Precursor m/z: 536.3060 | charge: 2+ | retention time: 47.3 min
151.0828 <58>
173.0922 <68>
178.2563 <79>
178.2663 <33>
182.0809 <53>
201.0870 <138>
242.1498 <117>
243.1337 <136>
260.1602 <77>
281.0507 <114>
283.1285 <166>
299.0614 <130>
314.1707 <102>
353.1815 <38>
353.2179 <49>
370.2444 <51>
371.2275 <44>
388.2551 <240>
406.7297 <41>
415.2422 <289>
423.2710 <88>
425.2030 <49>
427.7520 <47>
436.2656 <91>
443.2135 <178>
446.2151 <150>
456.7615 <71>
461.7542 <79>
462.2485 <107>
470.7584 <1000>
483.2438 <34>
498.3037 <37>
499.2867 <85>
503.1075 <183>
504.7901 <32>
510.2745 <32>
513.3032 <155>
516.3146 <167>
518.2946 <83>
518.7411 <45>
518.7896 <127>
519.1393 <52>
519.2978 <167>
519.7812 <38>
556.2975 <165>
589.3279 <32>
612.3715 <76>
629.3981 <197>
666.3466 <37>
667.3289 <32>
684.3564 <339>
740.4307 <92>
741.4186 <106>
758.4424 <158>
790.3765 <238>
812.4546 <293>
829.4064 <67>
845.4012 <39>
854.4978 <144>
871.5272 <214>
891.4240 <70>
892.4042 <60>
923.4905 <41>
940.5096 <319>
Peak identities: 260.1602 y2, 388.2551 y3, 516.3146 y4, 629.3981 y5, 758.4424 y6, 871.5272 y7, 436.2656 y7^2, 201.0870 b2, 314.1707 b3, 443.2135 b4, 556.2975 b5, 684.3564 b6, 812.4546 b7, 406.7297 b7^2, 940.5096 b8, 470.7584 b8^2, 242.1498 y2-H2O, 243.1337 y2-NH3, 370.2444 y3-H2O, 371.2275 y3-NH3, 498.3037 y4-H2O, 499.2867 y4-NH3, 612.3715 y5-NH3, 740.4307 y6-H2O, 741.4186 y6-NH3, 854.4978 y7-NH3, 427.7520 y7-NH3^2, 425.2030 b4-H2O, 666.3466 b6-H2O, 667.3289 b6-NH3, 923.4905 b8-NH3, 461.7542 b8-H2O^2, 462.2485 b8-NH3^2, 173.0922 a2
Ranked matches:
  AELELQKQL 99%
Modifications: none
Formula: C47H82N12O16
Theoretical neutral mass: 1070.5972 Da
Precursor mass error: +0.3 ppm
Explained intensity: 65%
Bonds covered: 7 of 8
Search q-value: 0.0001
Protein match: U4/U6.U5 tri-snRNP-associated protein 1 (SART1, O43290)
Location: 495-503
Residues whose order the peaks leave open: A1-E2

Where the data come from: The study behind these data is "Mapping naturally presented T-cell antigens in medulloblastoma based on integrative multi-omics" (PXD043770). The sample was taken from Homo sapiens. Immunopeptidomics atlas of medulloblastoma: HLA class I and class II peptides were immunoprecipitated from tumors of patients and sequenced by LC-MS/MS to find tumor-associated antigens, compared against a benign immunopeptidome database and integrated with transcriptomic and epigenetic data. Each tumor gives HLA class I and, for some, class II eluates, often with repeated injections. Conditions of this sample: material: brain tumor tissue; clinical group: medulloblastoma; extract: HLA class I immunoprecipitation (W6/32). The peptides under study were measured in the absence of a protease digestion step. Instrument: Orbitrap Fusion Lumos, CID.